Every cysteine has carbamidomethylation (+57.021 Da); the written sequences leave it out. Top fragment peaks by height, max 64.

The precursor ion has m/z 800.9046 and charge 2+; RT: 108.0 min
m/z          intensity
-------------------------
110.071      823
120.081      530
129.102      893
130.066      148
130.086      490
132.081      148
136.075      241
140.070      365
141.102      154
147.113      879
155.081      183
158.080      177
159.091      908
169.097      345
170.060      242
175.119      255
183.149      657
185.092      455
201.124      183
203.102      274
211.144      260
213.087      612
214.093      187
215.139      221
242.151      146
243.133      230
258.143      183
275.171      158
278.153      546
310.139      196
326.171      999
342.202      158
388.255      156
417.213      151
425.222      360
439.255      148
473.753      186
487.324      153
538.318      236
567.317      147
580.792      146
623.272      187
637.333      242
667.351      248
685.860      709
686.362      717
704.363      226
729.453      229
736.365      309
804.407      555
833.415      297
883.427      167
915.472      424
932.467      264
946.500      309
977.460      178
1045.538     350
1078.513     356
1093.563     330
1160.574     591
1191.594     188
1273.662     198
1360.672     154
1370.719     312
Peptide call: ETPLDLQHELFMK
Estimated confidence: near certain, 99%
Close rivals: none found
PTMs: none | Theoretical neutral mass: 1599.7967 Da | Mass error: -1.3 ppm | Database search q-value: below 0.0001 | Source protein: Chitobiosyldiphosphodolichol beta-mannosyltransferase (Alg1, Q921Q3) | Residues whose order the peaks leave open: E1-T2, D5-L6, E9-L10
Peaks accounted for: [(110.071, "imm H"), (120.081, "imm F"), (129.102, "y1-H2O"), (130.086, "y1-NH3"), (147.113, "y1"), (203.102, "a2"), (213.087, "b2-H2O"), (278.153, "y2"), (310.139, "b3-H2O"), (326.171, "internal-PLD"), (342.202, "internal-LDL"), (425.222, "y3"), (439.255, "internal-PLDL"), (567.317, "internal-PLDLQ"), (580.792, "y9++"), (637.333, "y10++"), (667.351, "y5"), (685.860, "y11++"), (686.362, "y11++ isotope"), (804.407, "y6"), (932.467, "y7"), (1160.574, "y9"), (1273.662, "y10"), (1370.719, "y11")]

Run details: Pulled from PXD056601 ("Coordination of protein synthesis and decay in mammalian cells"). Material from Mus musculus was analysed. The proteins were cleaved with trypsin. The instrument in this experiment was Orbitrap Exploris 480; ions were fragmented by HCD.